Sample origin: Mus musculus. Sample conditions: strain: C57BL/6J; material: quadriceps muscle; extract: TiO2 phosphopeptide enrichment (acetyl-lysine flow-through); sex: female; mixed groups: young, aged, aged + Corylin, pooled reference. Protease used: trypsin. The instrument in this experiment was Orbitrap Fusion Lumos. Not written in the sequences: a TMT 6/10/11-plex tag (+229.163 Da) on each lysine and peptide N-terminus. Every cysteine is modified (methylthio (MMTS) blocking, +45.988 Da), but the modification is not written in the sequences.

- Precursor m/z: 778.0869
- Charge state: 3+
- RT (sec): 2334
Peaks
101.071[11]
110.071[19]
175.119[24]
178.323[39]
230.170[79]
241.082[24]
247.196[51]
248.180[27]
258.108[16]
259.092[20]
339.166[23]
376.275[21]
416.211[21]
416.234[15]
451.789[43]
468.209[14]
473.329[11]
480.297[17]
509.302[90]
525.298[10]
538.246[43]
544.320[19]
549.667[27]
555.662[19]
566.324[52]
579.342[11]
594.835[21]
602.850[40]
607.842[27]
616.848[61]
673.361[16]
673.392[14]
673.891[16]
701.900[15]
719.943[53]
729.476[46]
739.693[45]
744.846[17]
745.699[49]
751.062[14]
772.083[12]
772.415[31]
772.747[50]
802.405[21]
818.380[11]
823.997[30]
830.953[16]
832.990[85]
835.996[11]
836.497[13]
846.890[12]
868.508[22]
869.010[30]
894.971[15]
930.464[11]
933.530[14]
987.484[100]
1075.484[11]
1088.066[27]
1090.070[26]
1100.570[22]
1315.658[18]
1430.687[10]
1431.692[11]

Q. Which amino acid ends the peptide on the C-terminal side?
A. Arginine (R).

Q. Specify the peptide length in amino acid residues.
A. Peptide length = 16 residues.

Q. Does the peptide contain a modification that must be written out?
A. None.

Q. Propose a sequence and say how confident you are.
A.
1) KLSDDNTIGQEEIQQR (confidence 99%)

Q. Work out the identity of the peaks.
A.
* 101.071 = Imm-Q
* 175.119 = y1
* 230.170 = whole tag
* 451.789 = b4²⁺
* 509.302 = b5²⁺
* 544.320 = y4
* 566.324 = b6²⁺
* 607.842 = b7-H2O²⁺
* 616.848 = b7²⁺
* 673.361 = y5
* 673.392 = b8²⁺
* 673.891 = b8²⁺ 13C
* 701.900 = b9²⁺
* 772.083 = p-H2O³⁺
* 772.415 = p-NH3³⁺
* 772.747 = p-NH3³⁺ 13C
* 802.405 = y6
* 894.971 = b12²⁺
* 930.464 = y7
* 987.484 = y8
* 1100.570 = y9
* 1315.658 = y11
* 1430.687 = y12
* 1431.692 = y12 13C

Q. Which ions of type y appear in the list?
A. y1, y4, y5, y6, y7, y8, y9, y11 and y12.

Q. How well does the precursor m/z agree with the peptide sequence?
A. Taking 778.0885 as the calculated m/z, the error equals -2.0 ppm.

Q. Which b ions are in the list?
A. b4, b5, b6, b7, b8, b9 and b12.

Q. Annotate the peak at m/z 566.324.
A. m/z 566.324 is b6²⁺: the first 6 residues (KLSDDN), charge 2+.